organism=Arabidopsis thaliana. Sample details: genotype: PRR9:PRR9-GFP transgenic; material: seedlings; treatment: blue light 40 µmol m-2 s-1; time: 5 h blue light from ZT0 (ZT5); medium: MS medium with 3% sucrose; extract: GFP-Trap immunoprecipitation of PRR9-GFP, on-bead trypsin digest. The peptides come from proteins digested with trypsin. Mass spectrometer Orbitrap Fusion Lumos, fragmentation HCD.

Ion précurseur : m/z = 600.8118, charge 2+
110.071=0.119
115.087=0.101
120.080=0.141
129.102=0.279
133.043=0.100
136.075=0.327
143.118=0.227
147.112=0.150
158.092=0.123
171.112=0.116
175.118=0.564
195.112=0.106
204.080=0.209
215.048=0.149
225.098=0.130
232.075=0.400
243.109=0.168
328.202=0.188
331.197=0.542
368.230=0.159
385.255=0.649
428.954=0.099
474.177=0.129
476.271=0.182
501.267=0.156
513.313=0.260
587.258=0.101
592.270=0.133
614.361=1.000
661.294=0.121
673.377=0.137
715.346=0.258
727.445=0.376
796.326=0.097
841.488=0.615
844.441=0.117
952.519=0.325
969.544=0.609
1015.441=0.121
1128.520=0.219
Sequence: AC[Carbamidomethyl]QNITQPLR, 99%
PTMs: carbamidomethylation on C2; Theoretical neutral mass: 1199.6081 Da; Mass error: +0.8 ppm; Explained intensity: 60%; Bonds covered: 7 of 9; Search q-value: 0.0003; Precursor neutral mass: 1199.609 Da; Order taken from the database: A1-C2, P8-L9
Ion assignments:
133.043  imm C(cam)
158.092  y1-NH3
175.118  y1
204.080  a2
232.075  b2
243.109  int. QN
368.230  y3-NH3
385.255  y3
474.177  b4
476.271  y8-H2O++
513.313  y4
587.258  b5
614.361  y5
727.445  y6
841.488  y7
952.519  y8-NH3
969.544  y8